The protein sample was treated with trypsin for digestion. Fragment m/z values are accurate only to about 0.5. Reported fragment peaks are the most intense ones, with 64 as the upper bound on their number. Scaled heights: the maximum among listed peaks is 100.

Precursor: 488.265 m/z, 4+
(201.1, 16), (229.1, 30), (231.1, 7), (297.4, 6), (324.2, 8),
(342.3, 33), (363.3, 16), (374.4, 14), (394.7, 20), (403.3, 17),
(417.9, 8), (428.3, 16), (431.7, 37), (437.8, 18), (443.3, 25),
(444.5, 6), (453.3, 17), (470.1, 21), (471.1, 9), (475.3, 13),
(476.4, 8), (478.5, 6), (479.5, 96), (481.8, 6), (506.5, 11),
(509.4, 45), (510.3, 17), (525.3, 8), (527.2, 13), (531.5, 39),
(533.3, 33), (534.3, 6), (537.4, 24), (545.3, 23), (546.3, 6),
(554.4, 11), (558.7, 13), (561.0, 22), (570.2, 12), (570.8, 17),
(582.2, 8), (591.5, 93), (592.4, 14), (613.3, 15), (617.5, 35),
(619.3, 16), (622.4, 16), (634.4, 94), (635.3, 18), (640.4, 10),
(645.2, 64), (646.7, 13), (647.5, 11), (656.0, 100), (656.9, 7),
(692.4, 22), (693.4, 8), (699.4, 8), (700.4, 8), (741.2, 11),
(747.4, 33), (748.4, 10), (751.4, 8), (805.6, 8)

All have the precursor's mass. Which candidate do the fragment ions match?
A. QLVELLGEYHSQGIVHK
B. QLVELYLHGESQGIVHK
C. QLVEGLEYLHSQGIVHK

Which one? C, QLVEGLEYLHSQGIVHK.

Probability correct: 99%
Identified fragments: 591.5 y10(2+) | 656.0 y11(2+) | 741.2 y13(2+) | 805.6 y14(2+) | 470.1 b4 | 527.2 b5 | 640.4 b6 | 699.4 b12(2+) | 622.4 b6-18 | 453.3 y8(2+) or b4-17 | 751.4 y7-17 or b7-18 | 471.1 b4 13C